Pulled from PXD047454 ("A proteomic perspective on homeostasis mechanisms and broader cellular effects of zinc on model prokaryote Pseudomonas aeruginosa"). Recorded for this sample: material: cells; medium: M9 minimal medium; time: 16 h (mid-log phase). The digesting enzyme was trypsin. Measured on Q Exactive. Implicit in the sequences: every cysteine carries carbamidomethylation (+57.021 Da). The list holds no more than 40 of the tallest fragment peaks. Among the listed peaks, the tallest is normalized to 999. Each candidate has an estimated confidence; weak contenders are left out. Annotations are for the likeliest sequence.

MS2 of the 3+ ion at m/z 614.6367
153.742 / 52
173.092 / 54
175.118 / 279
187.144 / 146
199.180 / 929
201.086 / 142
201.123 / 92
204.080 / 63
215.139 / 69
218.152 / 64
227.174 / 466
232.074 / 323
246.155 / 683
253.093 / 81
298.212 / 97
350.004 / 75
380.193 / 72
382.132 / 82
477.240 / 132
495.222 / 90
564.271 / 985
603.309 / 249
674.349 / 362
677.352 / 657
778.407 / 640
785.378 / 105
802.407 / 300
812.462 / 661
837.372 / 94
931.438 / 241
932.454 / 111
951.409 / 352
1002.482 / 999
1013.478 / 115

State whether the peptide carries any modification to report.
No, none to report.

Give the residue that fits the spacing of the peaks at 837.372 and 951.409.
The spacing comes out at 114.037. That corresponds to asparagine (N), residue mass 114.043.

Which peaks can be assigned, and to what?
175.12: y1 | 215.14: a2 | 380.19: b3 | 382.13: int(EHD) | 477.24: y4 | 495.22: b4 | 564.27: y5 | 674.35: y12++ | 677.35: y6 | 778.41: y7 | 837.37: b7 | 951.41: b8

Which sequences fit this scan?
IEHDLNDNLTLSNSTR
Confidence: 99%

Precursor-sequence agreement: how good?
Calc. m/z 614.6378, error -1.8 ppm.

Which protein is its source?
Probable TonB-dependent siderophore receptor PiuA (piuA, G3XCY8), residues 319 to 334.

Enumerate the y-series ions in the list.
y1, y4, y5, y6, y7 and y12.

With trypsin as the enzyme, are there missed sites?
No site was missed.